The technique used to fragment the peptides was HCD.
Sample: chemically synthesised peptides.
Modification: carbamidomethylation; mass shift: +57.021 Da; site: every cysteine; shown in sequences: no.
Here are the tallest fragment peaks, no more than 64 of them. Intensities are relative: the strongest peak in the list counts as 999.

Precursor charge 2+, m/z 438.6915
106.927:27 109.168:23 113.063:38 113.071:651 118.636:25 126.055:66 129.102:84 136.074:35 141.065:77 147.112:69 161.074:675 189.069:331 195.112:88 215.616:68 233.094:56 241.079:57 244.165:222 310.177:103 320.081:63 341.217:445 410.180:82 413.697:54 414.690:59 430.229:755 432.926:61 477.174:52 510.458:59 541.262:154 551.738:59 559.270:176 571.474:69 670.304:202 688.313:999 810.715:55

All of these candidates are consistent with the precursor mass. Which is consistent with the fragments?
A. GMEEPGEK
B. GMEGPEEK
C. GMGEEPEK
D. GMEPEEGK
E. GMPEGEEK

Answer: A, GMEEPGEK.

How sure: very strong
Assignments:
- 147.11: y1
- 430.23: y4
- 215.62: y4²⁺
- 559.27: y5
- 688.31: y6
- 410.18: y7²⁺
- 189.07: b2
- 129.10: y1-H2O
- 541.26: y5-H2O
- 670.30: y6-H2O
- 161.07: a2